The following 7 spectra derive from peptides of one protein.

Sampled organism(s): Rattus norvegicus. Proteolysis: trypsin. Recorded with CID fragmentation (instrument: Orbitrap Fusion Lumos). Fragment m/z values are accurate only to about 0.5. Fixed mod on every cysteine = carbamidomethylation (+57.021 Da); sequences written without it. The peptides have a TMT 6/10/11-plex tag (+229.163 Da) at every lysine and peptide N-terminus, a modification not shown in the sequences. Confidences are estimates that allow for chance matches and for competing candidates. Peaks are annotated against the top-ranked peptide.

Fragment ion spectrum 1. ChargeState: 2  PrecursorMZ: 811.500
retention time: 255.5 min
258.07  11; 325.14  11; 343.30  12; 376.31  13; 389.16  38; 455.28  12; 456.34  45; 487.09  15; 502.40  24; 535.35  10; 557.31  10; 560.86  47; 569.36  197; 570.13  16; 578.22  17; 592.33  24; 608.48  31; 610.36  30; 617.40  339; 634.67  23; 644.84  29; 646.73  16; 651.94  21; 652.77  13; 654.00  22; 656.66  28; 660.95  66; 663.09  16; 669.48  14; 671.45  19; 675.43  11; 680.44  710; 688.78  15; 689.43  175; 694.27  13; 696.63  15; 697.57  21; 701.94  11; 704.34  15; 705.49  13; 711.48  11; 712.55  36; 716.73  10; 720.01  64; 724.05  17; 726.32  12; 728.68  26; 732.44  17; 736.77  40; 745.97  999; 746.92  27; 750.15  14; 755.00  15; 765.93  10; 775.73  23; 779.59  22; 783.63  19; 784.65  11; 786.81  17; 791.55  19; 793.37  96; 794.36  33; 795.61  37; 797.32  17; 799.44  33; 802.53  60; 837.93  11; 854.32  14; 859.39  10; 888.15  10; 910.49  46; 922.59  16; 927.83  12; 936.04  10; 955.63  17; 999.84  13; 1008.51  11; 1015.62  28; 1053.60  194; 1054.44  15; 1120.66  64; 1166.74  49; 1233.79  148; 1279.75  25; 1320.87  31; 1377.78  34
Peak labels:
mz,ion
389.16,y4+
456.34,b2+
502.40,y5+
569.36,b3+
712.55,y7+
795.61,b5+
802.53,precursor-H2O++
910.49,b6+
1053.60,y10+
1054.44,y10+ isotope
1120.66,b8+
1166.74,y11+
1233.79,b9+
1279.75,y12+
1320.87,b10+
1377.78,b11+
Candidate: LLLPEDPLISGLL
Assignment confidence: 99%
Could also be: none

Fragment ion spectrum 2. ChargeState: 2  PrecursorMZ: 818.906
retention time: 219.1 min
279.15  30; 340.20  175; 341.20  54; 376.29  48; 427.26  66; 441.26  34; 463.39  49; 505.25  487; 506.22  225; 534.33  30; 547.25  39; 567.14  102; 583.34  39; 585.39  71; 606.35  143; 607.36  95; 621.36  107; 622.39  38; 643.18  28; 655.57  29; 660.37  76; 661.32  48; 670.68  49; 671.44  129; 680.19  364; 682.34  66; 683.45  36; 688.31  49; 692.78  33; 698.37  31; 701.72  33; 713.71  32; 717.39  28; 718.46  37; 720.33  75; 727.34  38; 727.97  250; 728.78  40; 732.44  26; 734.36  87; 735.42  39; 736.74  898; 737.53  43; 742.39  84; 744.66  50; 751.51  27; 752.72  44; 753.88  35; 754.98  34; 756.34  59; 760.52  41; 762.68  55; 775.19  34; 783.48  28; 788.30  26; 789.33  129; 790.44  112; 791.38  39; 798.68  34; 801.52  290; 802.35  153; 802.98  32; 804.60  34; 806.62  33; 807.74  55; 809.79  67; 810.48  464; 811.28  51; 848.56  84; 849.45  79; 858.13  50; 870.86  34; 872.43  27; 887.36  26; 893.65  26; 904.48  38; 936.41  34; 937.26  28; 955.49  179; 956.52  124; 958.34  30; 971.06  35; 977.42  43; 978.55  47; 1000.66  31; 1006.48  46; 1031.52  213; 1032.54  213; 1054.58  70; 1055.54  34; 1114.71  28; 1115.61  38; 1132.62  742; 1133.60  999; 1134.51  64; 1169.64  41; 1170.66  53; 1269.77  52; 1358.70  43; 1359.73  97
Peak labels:
mz,ion
279.15,y2+
505.25,y4+
547.25,b3+
606.35,y5+
660.37,b4+
717.39,y6-NH3+
734.36,y6+
735.42,y6+ isotope
789.33,b5+
848.56,y7+
977.42,y8+
1031.52,b7+
1115.61,b8-NH3+
1132.62,b8+
1358.70,b10+
Candidate: DAMLENQTPELF
Assignment confidence: 99%
Could also be: none

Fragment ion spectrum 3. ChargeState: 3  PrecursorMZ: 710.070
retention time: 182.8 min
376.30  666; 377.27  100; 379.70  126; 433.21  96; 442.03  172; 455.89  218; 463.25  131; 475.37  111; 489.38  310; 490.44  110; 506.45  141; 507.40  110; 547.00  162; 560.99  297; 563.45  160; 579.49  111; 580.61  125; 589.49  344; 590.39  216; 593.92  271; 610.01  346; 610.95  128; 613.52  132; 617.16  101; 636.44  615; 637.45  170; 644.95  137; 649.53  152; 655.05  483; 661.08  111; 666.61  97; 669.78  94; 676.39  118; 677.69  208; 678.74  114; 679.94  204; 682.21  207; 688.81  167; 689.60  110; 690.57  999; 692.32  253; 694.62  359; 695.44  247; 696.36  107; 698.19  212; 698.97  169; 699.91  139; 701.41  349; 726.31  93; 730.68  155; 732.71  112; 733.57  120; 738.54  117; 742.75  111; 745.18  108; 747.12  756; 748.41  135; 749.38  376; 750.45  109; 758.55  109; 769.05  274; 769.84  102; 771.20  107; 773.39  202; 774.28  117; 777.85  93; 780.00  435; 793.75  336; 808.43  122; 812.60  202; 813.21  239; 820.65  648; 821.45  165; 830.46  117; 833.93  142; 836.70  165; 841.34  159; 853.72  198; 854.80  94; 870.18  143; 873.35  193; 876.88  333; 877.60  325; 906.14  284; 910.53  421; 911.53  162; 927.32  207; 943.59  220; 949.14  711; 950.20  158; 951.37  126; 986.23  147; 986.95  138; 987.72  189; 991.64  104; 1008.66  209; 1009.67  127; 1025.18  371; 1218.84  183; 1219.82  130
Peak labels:
mz,ion
376.30,y1+
377.27,y1+ isotope
455.89,b6++
489.38,y2+
490.44,y2+ isotope
560.99,b8++
589.49,b9++
610.01,y9++
636.44,y3+
637.45,y3+ isotope
655.05,b10++
690.57,b11++
747.12,b12++
749.38,y4+
750.45,y4+ isotope
773.39,b5+
774.28,b5+ isotope
820.65,y5+ or b13++
876.88,b14++
910.53,b6+
911.53,b6+ isotope
1008.66,y7+
1009.67,y7+ isotope
1218.84,y9+
1219.82,y9+ isotope
Candidate: DLSNNHPLGMAIFLK
Assignment confidence: 99%
Could also be: none

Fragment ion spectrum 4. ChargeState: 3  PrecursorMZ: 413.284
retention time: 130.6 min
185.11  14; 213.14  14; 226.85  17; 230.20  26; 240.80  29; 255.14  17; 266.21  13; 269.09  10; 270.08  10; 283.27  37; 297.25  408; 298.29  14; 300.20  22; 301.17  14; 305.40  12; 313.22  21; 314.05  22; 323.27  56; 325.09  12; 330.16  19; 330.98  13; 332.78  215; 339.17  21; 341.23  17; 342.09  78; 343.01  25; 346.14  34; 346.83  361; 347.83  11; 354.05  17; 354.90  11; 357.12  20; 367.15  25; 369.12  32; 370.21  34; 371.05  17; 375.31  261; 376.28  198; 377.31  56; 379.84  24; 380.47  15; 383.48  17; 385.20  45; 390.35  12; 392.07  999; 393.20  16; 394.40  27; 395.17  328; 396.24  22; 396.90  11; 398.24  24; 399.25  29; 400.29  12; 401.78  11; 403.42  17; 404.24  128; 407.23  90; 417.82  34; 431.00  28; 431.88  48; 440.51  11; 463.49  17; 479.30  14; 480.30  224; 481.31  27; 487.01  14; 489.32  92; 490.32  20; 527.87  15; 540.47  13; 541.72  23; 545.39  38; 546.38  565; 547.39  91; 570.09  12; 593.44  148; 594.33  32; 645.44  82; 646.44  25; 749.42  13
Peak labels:
mz,ion
297.25,b3++
323.27,y4++
346.83,b4++
375.31,b5++
376.28,y1+
377.31,y1+ isotope
379.84,y5++
407.23,precursor-H2O+++
431.88,b6++
480.30,b2+
481.31,b2+ isotope
489.32,y2+
490.32,y2+ isotope
546.38,y3+
547.39,y3+ isotope
593.44,b3+
594.33,b3+ isotope
645.44,y4+
646.44,y4+ isotope
Candidate: LHLVGLK
Assignment confidence: 99%
Could also be: none

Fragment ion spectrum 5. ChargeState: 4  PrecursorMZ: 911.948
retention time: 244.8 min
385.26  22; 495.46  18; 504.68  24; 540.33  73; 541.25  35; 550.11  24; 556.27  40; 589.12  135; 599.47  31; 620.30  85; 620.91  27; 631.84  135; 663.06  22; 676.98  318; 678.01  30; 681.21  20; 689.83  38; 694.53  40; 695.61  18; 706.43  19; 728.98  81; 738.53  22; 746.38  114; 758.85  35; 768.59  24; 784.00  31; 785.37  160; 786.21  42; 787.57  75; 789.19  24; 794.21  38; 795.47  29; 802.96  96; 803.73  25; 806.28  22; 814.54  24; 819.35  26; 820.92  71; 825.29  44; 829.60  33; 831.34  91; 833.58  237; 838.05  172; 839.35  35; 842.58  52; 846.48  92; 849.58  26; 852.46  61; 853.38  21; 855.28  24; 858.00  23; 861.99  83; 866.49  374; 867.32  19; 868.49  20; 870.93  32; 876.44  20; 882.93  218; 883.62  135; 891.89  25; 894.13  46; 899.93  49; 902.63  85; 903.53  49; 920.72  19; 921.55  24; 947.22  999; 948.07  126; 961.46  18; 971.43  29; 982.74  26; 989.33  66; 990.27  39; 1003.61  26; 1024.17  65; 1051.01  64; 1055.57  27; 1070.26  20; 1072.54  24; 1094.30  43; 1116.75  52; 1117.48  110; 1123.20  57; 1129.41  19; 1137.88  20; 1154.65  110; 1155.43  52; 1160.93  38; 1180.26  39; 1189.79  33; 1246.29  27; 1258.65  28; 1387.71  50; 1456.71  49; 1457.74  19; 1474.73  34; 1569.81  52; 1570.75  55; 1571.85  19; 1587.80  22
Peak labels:
mz,ion
620.30,b10++
676.98,b11++
833.58,b14++
882.93,b15++
947.22,b16++
1024.17,b18++
1072.54,b19++
1154.65,y9+
1189.79,b21++
1246.29,b22++
Candidate: GHALGETLACLPSEVQPGPSFLSQEEWESLF
Assignment confidence: 99%
Could also be: none

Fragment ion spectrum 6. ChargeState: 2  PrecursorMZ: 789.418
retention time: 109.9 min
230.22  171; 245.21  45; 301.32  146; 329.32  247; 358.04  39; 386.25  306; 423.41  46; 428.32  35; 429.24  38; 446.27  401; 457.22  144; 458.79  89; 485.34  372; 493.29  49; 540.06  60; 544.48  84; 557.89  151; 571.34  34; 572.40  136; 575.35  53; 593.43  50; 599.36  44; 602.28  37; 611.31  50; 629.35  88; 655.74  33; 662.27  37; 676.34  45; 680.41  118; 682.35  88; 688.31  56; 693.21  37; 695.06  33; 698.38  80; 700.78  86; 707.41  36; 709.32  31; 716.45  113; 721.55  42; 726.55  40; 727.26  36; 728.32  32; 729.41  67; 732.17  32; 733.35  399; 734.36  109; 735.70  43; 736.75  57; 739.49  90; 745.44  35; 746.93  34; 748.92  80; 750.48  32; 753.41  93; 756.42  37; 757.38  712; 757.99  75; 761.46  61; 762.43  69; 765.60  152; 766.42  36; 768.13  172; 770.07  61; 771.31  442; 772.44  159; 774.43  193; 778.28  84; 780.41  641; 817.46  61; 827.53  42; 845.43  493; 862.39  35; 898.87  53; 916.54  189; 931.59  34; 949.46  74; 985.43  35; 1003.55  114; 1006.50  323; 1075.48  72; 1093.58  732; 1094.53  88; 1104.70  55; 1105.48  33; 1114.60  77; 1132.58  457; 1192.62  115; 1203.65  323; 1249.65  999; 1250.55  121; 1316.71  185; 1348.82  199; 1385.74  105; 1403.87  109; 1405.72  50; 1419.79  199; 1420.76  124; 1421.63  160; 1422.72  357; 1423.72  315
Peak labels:
mz,ion
245.21,y2-NH3+
301.32,a1+
329.32,b1+
386.25,b2+
428.32,y4-H2O+
429.24,y4-NH3+
446.27,y4+
457.22,a3+
485.34,b3+
544.48,a4+
572.40,b4+
575.35,y5+
611.31,b5-H2O+
629.35,b5+
662.27,y6+
698.38,b6-H2O+
716.45,b6+
733.35,y7+
734.36,y7+ isotope
780.41,precursor-H2O++
817.46,a7+
827.53,b7-H2O+
845.43,b7+
862.39,y8+
916.54,b8+
949.46,y9+
1003.55,b9+
1006.50,y10+
1075.48,y11-H2O+
1093.58,y11+
1094.53,y11+ isotope
1114.60,b10-H2O+
1132.58,b10+
1192.62,y12+
1203.65,b11+
1249.65,y13+
1250.55,y13+ isotope
1316.71,b12+
1385.74,b13-H2O+
1403.87,b13+
Candidate: VGVSGSEASEALSR
Assignment confidence: 99%
Could also be: none

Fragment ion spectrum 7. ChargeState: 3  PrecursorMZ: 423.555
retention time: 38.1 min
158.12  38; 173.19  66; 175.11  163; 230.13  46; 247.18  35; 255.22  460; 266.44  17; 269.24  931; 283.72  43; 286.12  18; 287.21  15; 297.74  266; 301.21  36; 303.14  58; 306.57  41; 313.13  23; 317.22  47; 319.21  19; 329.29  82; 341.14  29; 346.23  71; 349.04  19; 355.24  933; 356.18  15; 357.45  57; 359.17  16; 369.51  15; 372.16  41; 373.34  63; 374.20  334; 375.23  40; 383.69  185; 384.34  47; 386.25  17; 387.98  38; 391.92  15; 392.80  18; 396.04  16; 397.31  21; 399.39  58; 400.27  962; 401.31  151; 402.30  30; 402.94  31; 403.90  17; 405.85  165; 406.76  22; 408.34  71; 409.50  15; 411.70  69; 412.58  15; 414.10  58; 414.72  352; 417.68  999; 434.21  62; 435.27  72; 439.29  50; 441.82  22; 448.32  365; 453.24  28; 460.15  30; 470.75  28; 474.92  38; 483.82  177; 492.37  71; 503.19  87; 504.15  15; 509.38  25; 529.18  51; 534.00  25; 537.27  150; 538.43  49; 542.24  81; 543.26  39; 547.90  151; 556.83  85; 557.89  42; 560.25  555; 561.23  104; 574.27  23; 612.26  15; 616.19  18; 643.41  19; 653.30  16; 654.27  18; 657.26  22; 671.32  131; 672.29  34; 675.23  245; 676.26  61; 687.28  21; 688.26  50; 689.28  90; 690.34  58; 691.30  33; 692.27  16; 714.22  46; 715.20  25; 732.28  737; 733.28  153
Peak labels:
mz,ion
175.11,y1+
269.24,b3++
297.74,b4++
301.21,a1+
303.14,y2+
329.29,b1+ or y6-H2O++
355.24,b5++
374.20,y3+
375.23,y3+ isotope
383.69,b6++
400.27,b2+
401.31,b2+ isotope
417.68,precursor-H2O+++
448.32,b7++
483.82,b8++
503.19,y4+
504.15,y4+ isotope
537.27,b3+
538.43,b3+ isotope
542.24,y5-H2O+
547.90,b9++
560.25,y5+
561.23,y5+ isotope
675.23,y6+
676.26,y6+ isotope
732.28,y7+
733.28,y7+ isotope
Candidate: VAHGDGEAQR
Assignment confidence: 99%
Could also be: none

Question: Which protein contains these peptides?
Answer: Fatty acid synthase (Fasn, P12785).